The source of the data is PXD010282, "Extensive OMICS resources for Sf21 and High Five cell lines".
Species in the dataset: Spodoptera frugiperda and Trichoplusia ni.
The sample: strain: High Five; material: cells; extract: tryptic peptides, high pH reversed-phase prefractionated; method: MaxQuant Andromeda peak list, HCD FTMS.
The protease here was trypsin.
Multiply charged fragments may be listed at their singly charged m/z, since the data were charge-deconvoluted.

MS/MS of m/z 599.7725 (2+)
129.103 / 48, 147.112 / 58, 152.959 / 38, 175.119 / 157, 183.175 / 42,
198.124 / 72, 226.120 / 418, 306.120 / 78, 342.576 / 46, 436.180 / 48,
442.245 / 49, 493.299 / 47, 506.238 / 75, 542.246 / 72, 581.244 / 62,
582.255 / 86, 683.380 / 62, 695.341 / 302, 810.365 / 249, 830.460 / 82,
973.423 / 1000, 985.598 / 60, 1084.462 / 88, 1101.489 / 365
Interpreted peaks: y7+ at 973.423; b2+ at 226.120; y8+ at 1101.489; y5+ at 695.341; y6+ at 810.365; y1+ at 175.119; y8-NH3+ at 1084.462; y4+ at 582.255; y8-H2O++ at 542.246; a2+ at 198.124; y3-NH3+ at 436.180
Putative peptide: PQYDLEYDR
Certainty: secure
Modified residues: none | Elemental formula: C53H75N13O19 | Theoretical neutral mass: 1197.5302 Da | Error: +0.2 ppm | Matched intensity: 79%